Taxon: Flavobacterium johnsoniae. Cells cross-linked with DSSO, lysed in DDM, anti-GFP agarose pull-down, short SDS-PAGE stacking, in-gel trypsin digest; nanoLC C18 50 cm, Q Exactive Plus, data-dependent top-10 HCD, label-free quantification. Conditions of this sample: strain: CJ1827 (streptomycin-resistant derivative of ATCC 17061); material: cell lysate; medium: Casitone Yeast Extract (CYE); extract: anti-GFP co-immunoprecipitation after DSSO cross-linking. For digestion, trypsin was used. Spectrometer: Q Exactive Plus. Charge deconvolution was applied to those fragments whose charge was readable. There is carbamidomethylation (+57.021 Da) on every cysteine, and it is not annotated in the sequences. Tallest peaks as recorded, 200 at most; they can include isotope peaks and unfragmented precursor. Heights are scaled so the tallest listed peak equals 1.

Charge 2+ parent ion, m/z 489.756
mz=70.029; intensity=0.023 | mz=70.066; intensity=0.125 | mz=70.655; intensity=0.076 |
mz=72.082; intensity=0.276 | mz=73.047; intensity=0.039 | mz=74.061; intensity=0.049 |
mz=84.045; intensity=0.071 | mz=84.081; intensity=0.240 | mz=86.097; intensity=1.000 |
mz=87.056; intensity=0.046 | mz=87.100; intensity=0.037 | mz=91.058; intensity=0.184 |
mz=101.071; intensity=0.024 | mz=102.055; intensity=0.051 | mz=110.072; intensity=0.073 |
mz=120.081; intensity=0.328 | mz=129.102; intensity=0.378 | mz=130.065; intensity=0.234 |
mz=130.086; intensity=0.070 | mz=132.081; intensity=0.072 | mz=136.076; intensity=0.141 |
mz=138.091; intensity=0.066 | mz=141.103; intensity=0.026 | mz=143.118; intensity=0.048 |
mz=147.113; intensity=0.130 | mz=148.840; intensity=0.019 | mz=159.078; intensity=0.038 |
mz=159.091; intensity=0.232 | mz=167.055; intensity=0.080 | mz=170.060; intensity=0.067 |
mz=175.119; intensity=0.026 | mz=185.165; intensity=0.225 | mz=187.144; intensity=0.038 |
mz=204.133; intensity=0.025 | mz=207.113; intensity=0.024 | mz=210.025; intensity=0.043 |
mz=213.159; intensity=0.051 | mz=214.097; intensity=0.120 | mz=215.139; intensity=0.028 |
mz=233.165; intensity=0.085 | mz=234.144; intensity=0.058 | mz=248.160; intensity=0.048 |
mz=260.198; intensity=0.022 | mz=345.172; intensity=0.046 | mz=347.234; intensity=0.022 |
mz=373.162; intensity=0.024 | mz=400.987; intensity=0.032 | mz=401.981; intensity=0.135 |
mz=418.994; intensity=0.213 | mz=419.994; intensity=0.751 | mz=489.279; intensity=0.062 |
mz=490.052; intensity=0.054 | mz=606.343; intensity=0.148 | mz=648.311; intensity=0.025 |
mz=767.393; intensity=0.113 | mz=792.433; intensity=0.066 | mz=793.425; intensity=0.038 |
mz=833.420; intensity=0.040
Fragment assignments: imm L/I = 86.10; y1-H2O = 129.10; imm K-NH3 = 84.08; imm W = 159.09; y6 = 606.34; y1 = 147.11; y1-NH3 = 130.09; y7 = 792.43; y2 = 234.14; imm T = 74.06; a2 = 345.17; imm L/I isotope = 87.10; b2 = 373.16; y3 = 347.23
Candidate sequences:
1. WWTGTLSK, 0.99
Modified residues: none; Elemental formula: C47H67N11O12; Protein match: Mannan endo-1,4-beta-mannosidase (SAMN05444388_102531, A0A1M5JH63); Protein positions: 311-318; Protein's organism: Flavobacterium johnsoniae